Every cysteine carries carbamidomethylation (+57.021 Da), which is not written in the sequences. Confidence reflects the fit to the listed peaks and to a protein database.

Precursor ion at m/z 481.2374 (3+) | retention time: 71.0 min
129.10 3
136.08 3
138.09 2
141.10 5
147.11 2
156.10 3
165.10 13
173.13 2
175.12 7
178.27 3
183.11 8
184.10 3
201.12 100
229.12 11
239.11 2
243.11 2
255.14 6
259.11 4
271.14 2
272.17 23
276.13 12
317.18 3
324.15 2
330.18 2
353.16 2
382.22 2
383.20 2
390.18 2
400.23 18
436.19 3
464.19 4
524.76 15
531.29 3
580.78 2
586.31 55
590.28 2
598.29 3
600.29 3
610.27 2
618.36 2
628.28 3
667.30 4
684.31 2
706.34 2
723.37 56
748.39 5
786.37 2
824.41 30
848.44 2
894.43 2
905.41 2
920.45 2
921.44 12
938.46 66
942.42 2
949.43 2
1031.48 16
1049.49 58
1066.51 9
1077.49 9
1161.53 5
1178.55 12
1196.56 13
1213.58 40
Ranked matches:
- DLFQNTHWQPR - 99%
Elemental formula: C65H92N20O18
Error: +0.4 ppm
Explained intensity: 79%
Neutral mass: 1440.690 Da
Fragment annotation: y1 (175.12) | a2 (201.12) | b2 (229.12) | int(TH) (239.11) | int(QN) (243.11) | y2-NH3 (255.14) | y2 (272.17) | int(FQ) (276.13) | int(HW) (324.15) | int(NTH) (353.16) | y3-H2O (382.22) | y3-NH3 (383.20) | int(FQN) (390.18) | y3 (400.23) | y8-H2O++ (524.76) | y4 (586.31) | y9-H2O++ (598.29) | y5-NH3 (706.34) | y5 (723.37) | y6 (824.41) | y7-H2O (920.45) | y7-NH3 (921.44) | y7 (938.46) | y8-NH3 (1049.49) | y8 (1066.51) | y9-NH3 (1196.56) | y9 (1213.58)

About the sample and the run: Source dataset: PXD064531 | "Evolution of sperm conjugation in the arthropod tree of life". Sample details: organism: Cuerna striata; material: spermatostyles (pooled from several males); extract: SDS-PAGE gel slice, in-gel tryptic digest; fraction: gel slice 3. Proteolysis: trypsin. Measured on Orbitrap Fusion Lumos.